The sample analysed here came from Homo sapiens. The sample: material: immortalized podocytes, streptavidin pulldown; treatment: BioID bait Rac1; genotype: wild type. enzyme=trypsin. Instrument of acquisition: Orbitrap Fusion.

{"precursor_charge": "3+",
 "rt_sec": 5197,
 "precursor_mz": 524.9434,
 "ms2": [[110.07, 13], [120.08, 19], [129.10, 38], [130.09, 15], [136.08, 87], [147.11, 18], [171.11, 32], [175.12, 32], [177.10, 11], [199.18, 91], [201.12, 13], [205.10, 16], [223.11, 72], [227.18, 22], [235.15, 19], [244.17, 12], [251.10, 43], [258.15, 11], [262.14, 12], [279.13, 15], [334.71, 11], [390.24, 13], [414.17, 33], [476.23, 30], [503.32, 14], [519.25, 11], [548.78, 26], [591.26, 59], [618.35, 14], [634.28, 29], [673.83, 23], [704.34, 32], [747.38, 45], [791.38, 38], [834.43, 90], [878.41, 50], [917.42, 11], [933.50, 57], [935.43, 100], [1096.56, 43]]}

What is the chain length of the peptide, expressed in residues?
Number of residues: 13.

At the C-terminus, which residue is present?
Residue: lysine (K).

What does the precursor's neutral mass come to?
1571.808 Da, which is the difference m/z − 1.00728 multiplied by 3.

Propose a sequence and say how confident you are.
IISYYVSEDLKDK [99%]

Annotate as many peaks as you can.
129.10 = y1-H2O | 130.09 = y1-NH3 | 136.08 = imm(Y) | 147.11 = y1 | 199.18 = a2 | 201.12 = internal IS | 223.11 = internal SY-CO | 227.18 = b2 | 251.10 = internal SY | 262.14 = y2 | 390.24 = y3 | 414.17 = internal SYY | 503.32 = y4 | 548.78 = y9²⁺ | 618.35 = y5 | 673.83 = y11²⁺ | 834.43 = y7 | 933.50 = y8 | 1096.56 = y9

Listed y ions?
y1, y2, y3, y4, y5, y7, y8, y9 and y11.